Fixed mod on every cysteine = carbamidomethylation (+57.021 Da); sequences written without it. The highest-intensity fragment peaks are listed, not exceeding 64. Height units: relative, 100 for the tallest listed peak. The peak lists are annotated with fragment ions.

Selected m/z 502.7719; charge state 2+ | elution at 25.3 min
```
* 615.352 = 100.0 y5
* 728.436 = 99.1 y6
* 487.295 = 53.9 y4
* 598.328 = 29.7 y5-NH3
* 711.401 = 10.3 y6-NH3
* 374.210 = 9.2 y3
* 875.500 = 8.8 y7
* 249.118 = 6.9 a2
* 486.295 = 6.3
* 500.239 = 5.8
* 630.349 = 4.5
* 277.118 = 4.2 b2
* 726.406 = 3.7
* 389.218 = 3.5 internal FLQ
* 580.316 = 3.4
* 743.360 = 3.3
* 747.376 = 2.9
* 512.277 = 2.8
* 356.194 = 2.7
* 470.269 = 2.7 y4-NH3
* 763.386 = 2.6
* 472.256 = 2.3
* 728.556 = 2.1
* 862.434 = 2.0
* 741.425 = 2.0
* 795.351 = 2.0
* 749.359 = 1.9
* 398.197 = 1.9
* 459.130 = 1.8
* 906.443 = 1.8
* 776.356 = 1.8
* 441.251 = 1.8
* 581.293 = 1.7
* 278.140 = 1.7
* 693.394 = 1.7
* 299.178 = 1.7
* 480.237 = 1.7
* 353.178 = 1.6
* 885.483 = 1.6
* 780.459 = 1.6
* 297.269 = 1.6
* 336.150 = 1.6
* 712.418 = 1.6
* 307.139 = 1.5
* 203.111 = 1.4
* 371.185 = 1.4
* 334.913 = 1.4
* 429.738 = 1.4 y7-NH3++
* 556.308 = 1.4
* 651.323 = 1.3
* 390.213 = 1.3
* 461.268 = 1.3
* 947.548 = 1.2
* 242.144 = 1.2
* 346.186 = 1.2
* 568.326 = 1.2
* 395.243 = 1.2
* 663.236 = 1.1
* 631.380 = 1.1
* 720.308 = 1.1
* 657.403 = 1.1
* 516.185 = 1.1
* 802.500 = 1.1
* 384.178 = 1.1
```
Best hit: EFLQLQAR
Chance of being right: 0.99
PTMs: none
Chemical formula: C45H73N13O13
Explained intensity: 76%
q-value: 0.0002
Source protein: J domain-containing protein (PDIGIT_LOCUS5128, A0A9W4UAI9)

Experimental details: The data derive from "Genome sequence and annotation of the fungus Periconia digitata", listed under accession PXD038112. The sample was taken from Periconia digitata. The peptides result from digestion with trypsin. The measurements were made on timsTOF Pro.